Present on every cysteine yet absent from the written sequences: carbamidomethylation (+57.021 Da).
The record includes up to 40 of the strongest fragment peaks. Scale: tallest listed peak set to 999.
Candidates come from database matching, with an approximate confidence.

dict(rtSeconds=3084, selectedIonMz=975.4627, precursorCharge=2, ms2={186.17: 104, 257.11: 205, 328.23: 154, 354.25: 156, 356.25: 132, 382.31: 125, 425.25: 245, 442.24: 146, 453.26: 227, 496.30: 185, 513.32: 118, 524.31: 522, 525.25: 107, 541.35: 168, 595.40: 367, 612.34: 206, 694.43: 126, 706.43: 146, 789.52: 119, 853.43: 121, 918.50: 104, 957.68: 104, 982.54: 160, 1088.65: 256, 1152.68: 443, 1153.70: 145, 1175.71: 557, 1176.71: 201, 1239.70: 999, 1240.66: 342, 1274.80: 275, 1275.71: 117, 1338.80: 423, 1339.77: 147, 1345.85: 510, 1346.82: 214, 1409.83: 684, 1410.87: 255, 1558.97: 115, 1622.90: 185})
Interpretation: AANAGGVAVSGLEM[Oxidation]SQNAMR
Match probability: 95%
Competing matches: AANAGGVAVSGLEMSQNAM[Oxidation]R 5%
The peaks do not settle the modification site.
Elemental formula: C77H132N26O29S2 | Theoretical neutral mass: 1948.9095 Da | Mass error: +0.7 ppm | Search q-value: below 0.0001 | From protein: glutamate dehydrogenase (NADP(+)) (TGME49_293180, A0A125YZM4) | Protein positions: 500-519 | Taxon: Toxoplasma gondii | Order taken from the database: A1-N3, G11-L12, S15-R20
Fragment annotation, assuming the first: y6 at 706.43, y7 at 853.43, y8 at 982.54, y10 at 1152.68, y11 at 1239.70, y12 at 1338.80, y13 at 1409.83, y16 at 1622.90, b3 at 257.11, b4 at 328.23, b6 at 442.24, b7 at 541.35, b8 at 612.34, b6-NH3 at 425.25, b7-NH3 at 524.31, b8-NH3 at 595.40, b9-NH3 at 694.43, a7 at 513.32, b7-NH3 isotope at 525.25, y10 isotope at 1153.70, y11 isotope at 1240.66, y12 isotope at 1339.77, y13 isotope at 1410.87

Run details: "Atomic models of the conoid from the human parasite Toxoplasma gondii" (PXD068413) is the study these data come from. Taxon: Toxoplasma gondii. Cleaved with trypsin. The mass spectrometer used for acquisition was Orbitrap Eclipse. Fragment tolerance: 0.5 m/z.